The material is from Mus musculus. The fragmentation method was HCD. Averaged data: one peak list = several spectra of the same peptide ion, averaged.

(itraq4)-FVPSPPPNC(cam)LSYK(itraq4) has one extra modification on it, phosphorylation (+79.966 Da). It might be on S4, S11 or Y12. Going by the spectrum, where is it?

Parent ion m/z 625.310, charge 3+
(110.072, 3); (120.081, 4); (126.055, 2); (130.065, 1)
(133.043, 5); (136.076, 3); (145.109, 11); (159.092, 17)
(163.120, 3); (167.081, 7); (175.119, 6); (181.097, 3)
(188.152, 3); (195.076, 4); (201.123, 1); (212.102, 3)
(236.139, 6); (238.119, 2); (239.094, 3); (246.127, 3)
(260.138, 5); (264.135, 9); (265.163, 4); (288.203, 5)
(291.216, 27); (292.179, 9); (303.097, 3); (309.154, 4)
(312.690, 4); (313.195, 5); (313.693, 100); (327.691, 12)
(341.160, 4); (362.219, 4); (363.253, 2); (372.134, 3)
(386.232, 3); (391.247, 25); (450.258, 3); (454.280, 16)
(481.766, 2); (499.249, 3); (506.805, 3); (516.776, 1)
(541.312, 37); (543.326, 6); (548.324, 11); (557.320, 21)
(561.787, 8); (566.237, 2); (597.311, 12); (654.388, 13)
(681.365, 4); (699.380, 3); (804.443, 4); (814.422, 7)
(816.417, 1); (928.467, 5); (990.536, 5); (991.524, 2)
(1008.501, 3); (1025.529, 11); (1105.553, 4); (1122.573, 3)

On the basis of y(3) at 541.312, y(8)^2 at 561.787 and y(7) at 1025.529, the site that fits is S4, not S11. Putting the modification on S4 matches y(2) at 454.280, y(3) at 541.312 and y(7) at 1025.529; putting it on Y12 does not. S4 is the site: (itraq4)-FVPS(ph)PPPNC(cam)LSYK(itraq4).

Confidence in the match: confident, 99%
Peak identities: 541.31 [y(3)]; 291.22 [y(1)]; 391.25 [b(2)]; 557.32 [b(4)-98]; 454.28 [y(2)]; 654.39 [y(4)]; 1025.53 [y(7)]; 145.11 [whole tag]; 292.18 [b(1)]; 561.79 [y(8)^2]; 814.42 [y(5)]; 928.47 [y(6)]; 133.04 [C(cam) immonium]; 1105.55 [y(8)-17]; 309.15 [int(PPN)]; 120.08 [F immonium]; 136.08 [Y immonium]; 1008.50 [y(7)-17]; 372.13 [int(PNC(cam))]; 212.10 [int(PN)]; 1122.57 [y(8)]; 566.24 [int(PPPNC(cam))]; 363.25 [a(2)]; 201.12 [int(LS)]